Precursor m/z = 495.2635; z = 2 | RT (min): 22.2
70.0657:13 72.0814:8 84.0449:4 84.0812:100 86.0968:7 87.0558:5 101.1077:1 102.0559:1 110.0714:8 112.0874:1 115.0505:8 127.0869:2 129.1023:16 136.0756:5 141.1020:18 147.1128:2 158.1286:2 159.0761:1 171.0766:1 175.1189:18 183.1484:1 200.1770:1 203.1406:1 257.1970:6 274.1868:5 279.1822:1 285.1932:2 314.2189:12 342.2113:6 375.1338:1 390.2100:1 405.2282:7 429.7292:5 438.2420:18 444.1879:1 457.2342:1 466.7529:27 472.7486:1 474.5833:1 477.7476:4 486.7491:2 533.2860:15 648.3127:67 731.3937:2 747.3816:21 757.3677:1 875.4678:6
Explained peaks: 175.1189 y1+ +R, 274.1868 y2+ +V, 405.2282 y3+ +M, 533.2860 y4+ +Q, 648.3127 y5+ +D, 747.3816 y6+ +V, 342.2113 b2+ +K[GG]V, 314.2189 a2+, 486.7491 precursor-NH3++, 375.1338 internal-DQM, 72.0814 imm V, 84.0449 imm Q-NH3, 112.0874 imm R-NH3
Assignment: K[GG]VDQMVR
Match probability: 0.99
Modifications: a diglycine remnant of ubiquitin on K1 | Monoisotopic mass: 988.5124 Da | Matched intensity: 38% | Cleavages seen: 6 of 6 | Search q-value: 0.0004 | Protein: Lysosomal alpha-mannosidase (Man2b1, O09159) | Location: 521-527 | Organism: Mus musculus | Neutral mass: 988.512 Da | Residues whose order the peaks leave open: none

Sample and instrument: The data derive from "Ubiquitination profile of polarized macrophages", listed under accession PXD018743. The sample was taken from Mus musculus. Sample details: material: macrophages; treatment: lipopolysaccharide; extract: K-ε-GG ubiquitin remnant peptide enrichment. The proteins underwent trypsin digestion. The instrument in this experiment was Q Exactive; ions were fragmented by HCD.